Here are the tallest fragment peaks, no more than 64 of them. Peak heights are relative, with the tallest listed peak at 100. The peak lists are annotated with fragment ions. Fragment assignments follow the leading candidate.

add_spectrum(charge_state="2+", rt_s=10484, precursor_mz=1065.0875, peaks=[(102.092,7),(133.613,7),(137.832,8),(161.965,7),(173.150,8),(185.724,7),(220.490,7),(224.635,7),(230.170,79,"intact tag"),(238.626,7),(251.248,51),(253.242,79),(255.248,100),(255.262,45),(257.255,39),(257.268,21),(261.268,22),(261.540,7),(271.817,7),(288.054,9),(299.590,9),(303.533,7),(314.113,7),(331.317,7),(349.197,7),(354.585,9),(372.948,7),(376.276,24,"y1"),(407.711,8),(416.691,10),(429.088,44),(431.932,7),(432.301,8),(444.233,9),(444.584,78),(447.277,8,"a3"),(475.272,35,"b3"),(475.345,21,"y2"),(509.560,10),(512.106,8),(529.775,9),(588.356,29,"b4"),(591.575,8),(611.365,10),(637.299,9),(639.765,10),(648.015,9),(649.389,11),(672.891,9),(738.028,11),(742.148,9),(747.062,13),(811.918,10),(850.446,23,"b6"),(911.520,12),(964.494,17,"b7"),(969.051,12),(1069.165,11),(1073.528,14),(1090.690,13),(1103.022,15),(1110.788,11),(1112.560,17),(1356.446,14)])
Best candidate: [+229.1629]-SGTIFDNFLISDDVK[+229.1629] 90%
Modifications: a TMT 6/10/11-plex tag on the N-terminus and a TMT 6/10/11-plex tag on K15
Chemical formula: C91[13C]8H155N19[15N]2O30
Theoretical neutral mass: 2128.1458 Da
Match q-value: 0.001
Protein: Calreticulin (A0A3Q2G0E5)
Position in protein: 322-336
Measured neutral mass: 2128.160 Da
Order not fixed by the main ion series: S1-T3, F5-D6, F8-D13

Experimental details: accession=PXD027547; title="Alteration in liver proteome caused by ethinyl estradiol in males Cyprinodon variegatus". Taxonomy: Cyprinodon variegatus. Digestion: trypsin. MS used: LTQ Orbitrap Elite.